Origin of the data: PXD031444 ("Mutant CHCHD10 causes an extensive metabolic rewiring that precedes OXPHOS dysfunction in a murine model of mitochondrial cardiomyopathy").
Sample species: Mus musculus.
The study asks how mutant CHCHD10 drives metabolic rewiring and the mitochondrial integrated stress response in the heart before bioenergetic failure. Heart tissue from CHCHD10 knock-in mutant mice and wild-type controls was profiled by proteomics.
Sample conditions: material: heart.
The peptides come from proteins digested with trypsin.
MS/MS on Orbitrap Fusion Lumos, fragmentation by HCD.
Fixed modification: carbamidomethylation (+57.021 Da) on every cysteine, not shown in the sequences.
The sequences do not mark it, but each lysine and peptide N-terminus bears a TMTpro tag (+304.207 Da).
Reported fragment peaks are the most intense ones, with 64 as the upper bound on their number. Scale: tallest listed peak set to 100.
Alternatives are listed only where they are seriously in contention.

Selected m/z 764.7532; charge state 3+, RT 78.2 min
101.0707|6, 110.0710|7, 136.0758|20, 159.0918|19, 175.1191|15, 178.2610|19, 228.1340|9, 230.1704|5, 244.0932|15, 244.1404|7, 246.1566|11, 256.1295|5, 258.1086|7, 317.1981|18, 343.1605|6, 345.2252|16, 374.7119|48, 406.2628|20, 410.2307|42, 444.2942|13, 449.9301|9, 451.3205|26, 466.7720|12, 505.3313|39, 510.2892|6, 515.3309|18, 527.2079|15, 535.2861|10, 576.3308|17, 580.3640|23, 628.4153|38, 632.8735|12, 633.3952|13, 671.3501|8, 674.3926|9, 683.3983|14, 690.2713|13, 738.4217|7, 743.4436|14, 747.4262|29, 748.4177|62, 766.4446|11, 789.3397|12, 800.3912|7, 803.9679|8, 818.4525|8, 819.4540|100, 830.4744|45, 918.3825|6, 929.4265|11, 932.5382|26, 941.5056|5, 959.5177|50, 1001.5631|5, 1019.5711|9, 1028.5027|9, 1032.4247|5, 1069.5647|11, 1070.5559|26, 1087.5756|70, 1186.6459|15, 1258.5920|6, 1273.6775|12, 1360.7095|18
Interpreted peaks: 101.0707 -> immonium Q, 175.1191 -> y1, 228.1340 -> int(VQ), 244.0932 -> int(QD), 246.1566 -> y2, 258.1086 -> int(QE), 343.1605 -> int(VQD), 345.2252 -> y3, 406.2628 -> b1, 444.2942 -> y4, 505.3313 -> b2, 515.3309 -> y5, 535.2861 -> y10-H2O 2+, 628.4153 -> y6, 633.3952 -> b3, 743.4436 -> y7, 748.4177 -> b4, 819.4540 -> b5, 830.4744 -> y8, 932.5382 -> b6, 941.5056 -> y9-H2O, 959.5177 -> y9, 1001.5631 -> b7-H2O, 1019.5711 -> b7, 1069.5647 -> y10-H2O, 1070.5559 -> y10-NH3, 1087.5756 -> y10, 1186.6459 -> y11, 1273.6775 -> y12, 1360.7095 -> y13
Interpretation: TVQDALSSVQESDIAVVAR (99%)
PTMs: only the fixed ones | Error: +3.7 ppm | Matched intensity: 60% | Cleavages seen: 18 of 18 | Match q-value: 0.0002 | Protein: Apolipoprotein C-III (Apoc3, P33622) | Protein positions: 42-60 | Measured neutral mass: 2291.238 Da | Residues whose order the peaks leave open: none